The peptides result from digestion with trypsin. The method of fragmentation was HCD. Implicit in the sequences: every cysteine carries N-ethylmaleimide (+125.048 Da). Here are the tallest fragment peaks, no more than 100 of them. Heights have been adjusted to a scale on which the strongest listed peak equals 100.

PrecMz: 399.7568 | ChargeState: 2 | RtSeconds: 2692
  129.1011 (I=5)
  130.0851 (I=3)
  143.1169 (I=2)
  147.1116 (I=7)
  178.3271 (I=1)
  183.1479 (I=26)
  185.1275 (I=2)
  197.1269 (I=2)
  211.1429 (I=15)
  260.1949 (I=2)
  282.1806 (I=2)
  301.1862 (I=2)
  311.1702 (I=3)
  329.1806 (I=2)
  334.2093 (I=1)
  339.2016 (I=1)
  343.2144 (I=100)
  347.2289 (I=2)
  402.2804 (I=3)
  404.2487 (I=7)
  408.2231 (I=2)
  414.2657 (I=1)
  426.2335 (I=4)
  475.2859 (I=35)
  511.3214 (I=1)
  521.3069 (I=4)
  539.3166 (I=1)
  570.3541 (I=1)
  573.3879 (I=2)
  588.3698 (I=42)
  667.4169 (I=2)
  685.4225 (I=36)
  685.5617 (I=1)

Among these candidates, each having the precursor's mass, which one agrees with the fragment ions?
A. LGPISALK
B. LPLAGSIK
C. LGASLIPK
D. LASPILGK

Answer B: LPLAGSIK. b and y ions matched: 5 for A, 10 for B, 4 for C and 4 for D.

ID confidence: 99%
Explained peaks:
ion	m/z
y_7++	343.2144
y_6	588.3698
y_7	685.4225
y_5	475.2859
a_2	183.1479
b_2	211.1429
y_1	147.1116
y_4	404.2487
y_1-H2O	129.1011
int PLAGS	426.2335
b_6-H2O	521.3069
y_1-NH3	130.0851
int LAGS	329.1806
y_2	260.1949
int PLA	282.1806
y_3	347.2289
int LA	185.1275
y_7-H2O	667.4169
a_6	511.3214
int PLAG	339.2016
y_6-H2O	570.3541
b_6	539.3166
y_7-H2O++	334.2093